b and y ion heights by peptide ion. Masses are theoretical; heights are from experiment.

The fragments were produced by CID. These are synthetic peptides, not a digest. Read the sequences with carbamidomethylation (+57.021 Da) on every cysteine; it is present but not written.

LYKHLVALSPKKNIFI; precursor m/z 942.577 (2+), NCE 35
<pre>
Mz: 277.155 rel: 1 annotation: b2
Mz: 279.170 rel: 1 annotation: y2
Mz: 392.254 rel: 1 annotation: y3
Mz: 405.250 rel: 1 annotation: b3
Mz: 506.297 rel: 1 annotation: y4
Mz: 513.311 rel: 1 annotation: b9++
Mz: 530.332 rel: 1 annotation: y9++
Mz: 542.309 rel: 1 annotation: b4
Mz: 615.384 rel: 1 annotation: y11++
Mz: 634.392 rel: 4 annotation: y5
Mz: 655.393 rel: 9 annotation: b5
Mz: 671.926 rel: 1 annotation: y12++
Mz: 689.932 rel: 2 annotation: b12++
Mz: 740.456 rel: 10 annotation: y13++
Mz: 746.954 rel: 3 annotation: b13++
Mz: 754.461 rel: 18 annotation: b6
Mz: 762.487 rel: 3 annotation: y6
Mz: 803.496 rel: 93 annotation: b14++
Mz: 825.498 rel: 11 annotation: b7
Mz: 859.540 rel: 18 annotation: y7
Mz: 877.030 rel: 100 annotation: b15++
Mz: 886.035 rel: 15 annotation: y15++
Mz: 938.582 rel: 1 annotation: b8
Mz: 946.572 rel: 1 annotation: y8
Mz: 1025.614 rel: 18 annotation: b9
Mz: 1059.656 rel: 8 annotation: y9
Mz: 1122.667 rel: 1 annotation: b10
Mz: 1130.693 rel: 18 annotation: y10
Mz: 1229.762 rel: 15 annotation: y11
Mz: 1250.762 rel: 3 annotation: b11
Mz: 1342.846 rel: 7 annotation: y12
Mz: 1378.857 rel: 4 annotation: b12
Mz: 1479.905 rel: 7 annotation: y13
Mz: 1492.900 rel: 1 annotation: b13
Mz: 1605.984 rel: 2 annotation: b14
Mz: 1608.000 rel: 1 annotation: y14
</pre>

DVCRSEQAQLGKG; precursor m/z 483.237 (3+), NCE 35
<pre>
Mz: 204.134 rel: 1 annotation: y2
Mz: 215.103 rel: 10 annotation: b2
Mz: 251.653 rel: 1 annotation: y5++
Mz: 261.156 rel: 8 annotation: y3
Mz: 266.121 rel: 1 annotation: b4++
Mz: 287.171 rel: 1 annotation: y6++
Mz: 309.637 rel: 1 annotation: b5++
Mz: 351.201 rel: 4 annotation: y7++
Mz: 374.158 rel: 16 annotation: b6++
Mz: 374.240 rel: 16 annotation: y4
Mz: 375.133 rel: 4 annotation: b3
Mz: 415.722 rel: 1 annotation: y8++
Mz: 473.706 rel: 10 annotation: b8++
Mz: 502.298 rel: 8 annotation: y5
Mz: 531.234 rel: 1 annotation: b4
Mz: 537.735 rel: 22 annotation: b9++
Mz: 573.336 rel: 11 annotation: y6
Mz: 594.277 rel: 17 annotation: b10++
Mz: 617.304 rel: 100 annotation: y11++
Mz: 622.788 rel: 4 annotation: b11++
Mz: 686.836 rel: 1 annotation: b12++
Mz: 701.394 rel: 6 annotation: y7
Mz: 747.309 rel: 4 annotation: b6
Mz: 830.437 rel: 1 annotation: y8
Mz: 875.368 rel: 2 annotation: b7
Mz: 917.469 rel: 1 annotation: y9
Mz: 946.405 rel: 1 annotation: b8
Mz: 1074.463 rel: 1 annotation: b9
Mz: 1187.547 rel: 1 annotation: b10
Mz: 1244.569 rel: 1 annotation: b11
</pre>

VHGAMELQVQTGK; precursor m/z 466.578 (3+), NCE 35
<pre>
Mz: 147.113 rel: 2 annotation: y1
Mz: 153.095 rel: 1 annotation: y3++
Mz: 183.100 rel: 1 annotation: b4++
Mz: 204.134 rel: 4 annotation: y2
Mz: 217.124 rel: 9 annotation: y4++
Mz: 237.135 rel: 1 annotation: b2
Mz: 266.658 rel: 11 annotation: y5++
Mz: 294.156 rel: 1 annotation: b3
Mz: 305.182 rel: 16 annotation: y3
Mz: 313.142 rel: 7 annotation: b6++
Mz: 330.687 rel: 18 annotation: y6++
Mz: 365.193 rel: 12 annotation: b4
Mz: 369.684 rel: 68 annotation: b7++
Mz: 387.229 rel: 19 annotation: y7++
Mz: 433.241 rel: 100 annotation: y4
Mz: 433.713 rel: 100 annotation: b8++
Mz: 483.247 rel: 36 annotation: b9++
Mz: 496.234 rel: 8 annotation: b5
Mz: 517.271 rel: 1 annotation: y9++
Mz: 532.309 rel: 73 annotation: y5
Mz: 547.277 rel: 20 annotation: b10++
Mz: 581.300 rel: 3 annotation: y11++
Mz: 597.800 rel: 8 annotation: b11++
Mz: 625.276 rel: 31 annotation: b6
Mz: 626.311 rel: 15 annotation: b12++
Mz: 660.367 rel: 44 annotation: y6
Mz: 738.360 rel: 17 annotation: b7
Mz: 773.452 rel: 3 annotation: y7
Mz: 866.419 rel: 11 annotation: b8
Mz: 965.487 rel: 1 annotation: b9
</pre>

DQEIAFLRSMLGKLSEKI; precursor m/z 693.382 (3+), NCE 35
<pre>
Mz: 195.123 rel: 1 annotation: y3++
Mz: 244.093 rel: 9 annotation: b2
Mz: 260.197 rel: 2 annotation: y2
Mz: 295.181 rel: 1 annotation: y5++
Mz: 359.229 rel: 1 annotation: y6++
Mz: 373.135 rel: 15 annotation: b3
Mz: 387.740 rel: 1 annotation: y7++
Mz: 389.239 rel: 1 annotation: y3
Mz: 444.282 rel: 3 annotation: y8++
Mz: 476.271 rel: 3 annotation: y4
Mz: 486.219 rel: 5 annotation: b4
Mz: 487.259 rel: 3 annotation: b8++
Mz: 509.802 rel: 1 annotation: y9++
Mz: 530.775 rel: 1 annotation: b9++
Mz: 553.318 rel: 1 annotation: y10++
Mz: 557.257 rel: 3 annotation: b5
Mz: 589.356 rel: 5 annotation: y5
Mz: 596.295 rel: 1 annotation: b10++
Mz: 631.368 rel: 9 annotation: y11++
Mz: 652.837 rel: 2 annotation: b11++
Mz: 704.325 rel: 1 annotation: b6
Mz: 717.451 rel: 1 annotation: y6
Mz: 745.395 rel: 1 annotation: b13++
Mz: 761.445 rel: 27 annotation: y13++
Mz: 774.472 rel: 10 annotation: y7
Mz: 796.963 rel: 83 annotation: y14++
Mz: 801.937 rel: 5 annotation: b14++
Mz: 817.409 rel: 2 annotation: b7
Mz: 845.453 rel: 3 annotation: b15++
Mz: 853.505 rel: 66 annotation: y15++
Mz: 887.556 rel: 8 annotation: y8
Mz: 909.975 rel: 11 annotation: b16++
Mz: 918.027 rel: 100 annotation: y16++
Mz: 974.022 rel: 23 annotation: b17++
Mz: 982.056 rel: 1 annotation: y17++
Mz: 1018.597 rel: 1 annotation: y9
Mz: 1060.542 rel: 2 annotation: b9
Mz: 1105.629 rel: 3 annotation: y10
Mz: 1191.583 rel: 2 annotation: b10
Mz: 1261.730 rel: 1 annotation: y11
Mz: 1304.667 rel: 2 annotation: b11
Mz: 1361.688 rel: 1 annotation: b12
Mz: 1374.814 rel: 1 annotation: y12
Mz: 1489.783 rel: 1 annotation: b13
Mz: 1521.882 rel: 1 annotation: y13
</pre>

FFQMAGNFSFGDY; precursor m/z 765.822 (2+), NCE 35
<pre>
Mz: 295.144 rel: 9 annotation: b2
Mz: 297.108 rel: 10 annotation: y2
Mz: 354.130 rel: 16 annotation: y3
Mz: 423.203 rel: 41 annotation: b3
Mz: 501.198 rel: 41 annotation: y4
Mz: 554.243 rel: 52 annotation: b4
Mz: 588.230 rel: 91 annotation: y5
Mz: 625.280 rel: 89 annotation: b5
Mz: 682.302 rel: 26 annotation: b6
Mz: 735.298 rel: 86 annotation: y6
Mz: 796.345 rel: 38 annotation: b7
Mz: 849.341 rel: 23 annotation: y7
Mz: 906.363 rel: 100 annotation: y8
Mz: 943.413 rel: 63 annotation: b8
Mz: 977.400 rel: 96 annotation: y9
Mz: 1030.445 rel: 32 annotation: b9
Mz: 1108.440 rel: 53 annotation: y10
Mz: 1177.514 rel: 28 annotation: b10
Mz: 1234.535 rel: 10 annotation: b11
Mz: 1236.499 rel: 13 annotation: y11
Mz: 1349.562 rel: 38 annotation: b12
</pre>

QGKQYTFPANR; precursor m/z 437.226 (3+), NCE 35
<pre>
Mz: 145.085 rel: 1 annotation: y2++
Mz: 175.119 rel: 2 annotation: y1
Mz: 180.603 rel: 1 annotation: y3++
Mz: 186.087 rel: 1 annotation: b2
Mz: 221.624 rel: 1 annotation: b4++
Mz: 229.130 rel: 44 annotation: y4++
Mz: 289.162 rel: 3 annotation: y2
Mz: 302.664 rel: 12 annotation: y5++
Mz: 303.156 rel: 12 annotation: b5++
Mz: 314.182 rel: 1 annotation: b3
Mz: 353.188 rel: 1 annotation: y6++
Mz: 353.680 rel: 7 annotation: b6++
Mz: 360.199 rel: 9 annotation: y3
Mz: 427.214 rel: 47 annotation: b7++
Mz: 442.241 rel: 1 annotation: b4
Mz: 457.252 rel: 100 annotation: y4
Mz: 475.740 rel: 1 annotation: b8++
Mz: 498.749 rel: 1 annotation: y8++
Mz: 511.259 rel: 1 annotation: b9++
Mz: 562.796 rel: 1 annotation: y9++
Mz: 591.307 rel: 2 annotation: y10++
Mz: 604.320 rel: 14 annotation: y5
Mz: 605.304 rel: 6 annotation: b5
Mz: 705.368 rel: 1 annotation: y6
Mz: 706.352 rel: 5 annotation: b6
Mz: 853.420 rel: 8 annotation: b7
Mz: 868.431 rel: 1 annotation: y7
</pre>

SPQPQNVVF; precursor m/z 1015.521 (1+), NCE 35
<pre>
Mz: 313.151 rel: 3 annotation: b3
Mz: 364.223 rel: 1 annotation: y3
Mz: 410.203 rel: 1 annotation: b4
Mz: 478.266 rel: 1 annotation: y4
Mz: 538.262 rel: 39 annotation: b5
Mz: 606.325 rel: 1 annotation: y5
Mz: 652.305 rel: 11 annotation: b6
Mz: 703.377 rel: 85 annotation: y6
Mz: 751.373 rel: 87 annotation: b7
Mz: 831.436 rel: 15 annotation: y7
Mz: 850.442 rel: 100 annotation: b8
Mz: 928.489 rel: 2 annotation: y8
</pre>